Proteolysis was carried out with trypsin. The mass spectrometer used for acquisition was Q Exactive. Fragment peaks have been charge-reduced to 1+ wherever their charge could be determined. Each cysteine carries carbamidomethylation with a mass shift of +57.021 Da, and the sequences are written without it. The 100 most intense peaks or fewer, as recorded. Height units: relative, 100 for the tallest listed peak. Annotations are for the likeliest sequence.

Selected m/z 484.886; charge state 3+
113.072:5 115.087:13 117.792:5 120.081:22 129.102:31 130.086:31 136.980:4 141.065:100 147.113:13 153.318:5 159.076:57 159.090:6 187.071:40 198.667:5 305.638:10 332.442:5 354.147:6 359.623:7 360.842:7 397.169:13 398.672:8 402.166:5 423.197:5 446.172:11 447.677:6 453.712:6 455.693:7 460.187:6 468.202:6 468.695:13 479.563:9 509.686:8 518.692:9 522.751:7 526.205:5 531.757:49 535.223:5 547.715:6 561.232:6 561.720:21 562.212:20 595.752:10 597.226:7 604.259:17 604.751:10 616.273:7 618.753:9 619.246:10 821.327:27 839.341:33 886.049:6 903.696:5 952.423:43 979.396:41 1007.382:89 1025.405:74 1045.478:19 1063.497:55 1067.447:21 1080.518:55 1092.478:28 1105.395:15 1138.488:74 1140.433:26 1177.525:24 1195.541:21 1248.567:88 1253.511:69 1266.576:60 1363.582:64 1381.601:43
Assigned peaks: no assignments
Sequences that fit: not identified
Precursor neutral mass: 1451.636 Da